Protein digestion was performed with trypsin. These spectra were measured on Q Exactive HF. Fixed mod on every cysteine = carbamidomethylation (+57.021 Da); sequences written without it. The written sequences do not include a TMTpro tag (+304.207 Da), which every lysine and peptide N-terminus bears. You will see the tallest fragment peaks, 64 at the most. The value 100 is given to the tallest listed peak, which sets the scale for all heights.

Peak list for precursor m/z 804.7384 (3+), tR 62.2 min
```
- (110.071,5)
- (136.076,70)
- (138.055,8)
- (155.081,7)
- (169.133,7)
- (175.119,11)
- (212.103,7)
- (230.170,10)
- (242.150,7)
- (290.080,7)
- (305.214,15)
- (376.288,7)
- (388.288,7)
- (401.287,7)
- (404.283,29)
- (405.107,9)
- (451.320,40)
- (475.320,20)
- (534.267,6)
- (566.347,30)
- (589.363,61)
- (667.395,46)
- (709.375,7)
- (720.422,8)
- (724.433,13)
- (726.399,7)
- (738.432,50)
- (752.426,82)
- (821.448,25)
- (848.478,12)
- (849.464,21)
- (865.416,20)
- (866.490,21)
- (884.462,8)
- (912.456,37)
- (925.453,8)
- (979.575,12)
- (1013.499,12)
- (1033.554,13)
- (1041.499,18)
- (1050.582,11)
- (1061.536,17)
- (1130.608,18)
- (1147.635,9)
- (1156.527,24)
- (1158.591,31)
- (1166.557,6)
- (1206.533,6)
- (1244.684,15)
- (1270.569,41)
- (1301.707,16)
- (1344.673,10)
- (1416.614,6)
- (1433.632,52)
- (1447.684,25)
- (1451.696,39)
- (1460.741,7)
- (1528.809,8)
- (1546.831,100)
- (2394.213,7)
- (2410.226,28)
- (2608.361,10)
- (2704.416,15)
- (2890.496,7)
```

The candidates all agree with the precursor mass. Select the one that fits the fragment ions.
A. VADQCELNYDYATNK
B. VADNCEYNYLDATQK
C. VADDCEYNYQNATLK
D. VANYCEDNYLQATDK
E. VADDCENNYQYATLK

Chosen: D (VANYCEDNYLQATDK). Matching the b and y ions to the spectrum gives 3 for A, 8 for B, 4 for C, 15 for D and 4 for E.

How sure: high
Marked peaks: y1 = 451.320; y2 = 566.347; y3 = 667.395; y4 = 738.432; y5 = 866.490; y6 = 979.575; b1 = 404.283; b2 = 475.320; b3 = 589.363; b4 = 752.426; b5 = 912.456; b6 = 1041.499; b7 = 1156.527; b8 = 1270.569; b9 = 1433.632; y4-H2O = 720.422; y5-H2O = 848.478; y5-NH3 = 849.464; b9-NH3 = 1416.614; a1 = 376.288; a4 = 724.433; a5 = 884.462; a6 = 1013.499; int. LQ = 242.150; int. CE = 290.080; int. CED = 405.107; imm(Y) = 136.076; intact tag = 305.214